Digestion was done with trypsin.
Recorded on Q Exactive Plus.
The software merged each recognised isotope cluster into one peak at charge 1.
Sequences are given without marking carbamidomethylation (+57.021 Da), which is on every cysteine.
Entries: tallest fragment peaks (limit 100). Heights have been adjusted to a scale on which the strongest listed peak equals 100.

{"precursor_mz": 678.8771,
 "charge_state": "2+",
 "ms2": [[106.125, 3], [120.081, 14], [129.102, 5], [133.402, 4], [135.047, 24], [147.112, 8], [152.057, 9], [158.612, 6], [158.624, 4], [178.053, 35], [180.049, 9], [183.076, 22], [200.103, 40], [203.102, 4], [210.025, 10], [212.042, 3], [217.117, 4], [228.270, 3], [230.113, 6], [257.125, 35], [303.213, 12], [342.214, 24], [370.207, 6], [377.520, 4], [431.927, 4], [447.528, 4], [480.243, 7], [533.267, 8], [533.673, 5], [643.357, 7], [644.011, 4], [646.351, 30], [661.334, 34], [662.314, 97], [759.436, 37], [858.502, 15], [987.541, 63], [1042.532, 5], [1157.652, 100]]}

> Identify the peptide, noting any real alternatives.
1) AQGIEVLLDDRK, 0.99

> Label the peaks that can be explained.
129.10 [y(1)-H2O], 147.11 [y(1)], 183.08 [b(2)-NH3], 200.10 [b(2)], 257.13 [b(3)], 303.21 [y(2)], 342.21 [a(4)], 370.21 [b(4)], 533.27 [y(4)], 643.36 [y(11)(2+)], 646.35 [y(5)], 759.44 [y(6)], 858.50 [y(7)], 987.54 [y(8)], 1157.65 [y(10)]

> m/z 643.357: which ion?
Ion y(11)(2+) is the peak at m/z 643.357: the last 11 residues (QGIEVLLDDRK), charge 2+.